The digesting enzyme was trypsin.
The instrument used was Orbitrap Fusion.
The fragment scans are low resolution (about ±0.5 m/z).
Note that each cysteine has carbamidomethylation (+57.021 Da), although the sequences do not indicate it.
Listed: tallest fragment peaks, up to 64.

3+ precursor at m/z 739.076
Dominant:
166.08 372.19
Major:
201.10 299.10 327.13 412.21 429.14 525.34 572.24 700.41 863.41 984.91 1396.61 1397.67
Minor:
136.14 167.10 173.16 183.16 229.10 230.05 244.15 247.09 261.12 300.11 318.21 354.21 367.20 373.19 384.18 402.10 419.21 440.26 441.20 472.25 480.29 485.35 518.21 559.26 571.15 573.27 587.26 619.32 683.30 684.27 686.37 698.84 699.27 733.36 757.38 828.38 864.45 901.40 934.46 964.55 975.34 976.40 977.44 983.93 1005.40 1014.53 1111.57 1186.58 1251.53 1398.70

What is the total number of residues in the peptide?
Its length is 22 residues.

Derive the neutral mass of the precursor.
2214.206 Da, i.e. (m/z − 1.00728) × 3.

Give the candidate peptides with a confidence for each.
IGQLLPGGDIFVAAYQSLPGAK
Probability correct: 99%
Lower-ranked matches: n/a

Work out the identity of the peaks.
372.19 -> y4; 485.35 -> y5; 572.24 -> y6; 700.41 -> y7; 863.41 -> y8; 934.46 -> y9; 1005.40 -> y10; 1251.53 -> y12; 299.10 -> b3; 412.21 -> b4; 525.34 -> b5; 964.55 -> b10; 1111.57 -> b11; 201.10 -> y2-NH3; 354.21 -> y4-H2O; 384.18 -> a4; 683.30 -> y7-NH3 or y13(2+); 733.36 -> parent-H2O(3+); 136.14 -> immonium Y; 373.19 -> y4 M+1; 573.27 -> y6 M+1; 864.45 -> y8 M+1

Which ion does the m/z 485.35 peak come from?
The signal at m/z 485.35 is annotated y5: the last 5 residues (LPGAK), charge 1+.

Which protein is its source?
Thiol-disulphide oxidoreductase DCC (Tery_3618, Q10YI5), residues 76 to 97.

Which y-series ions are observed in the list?
y4, y5, y6, y7, y8, y9, y10 and y12.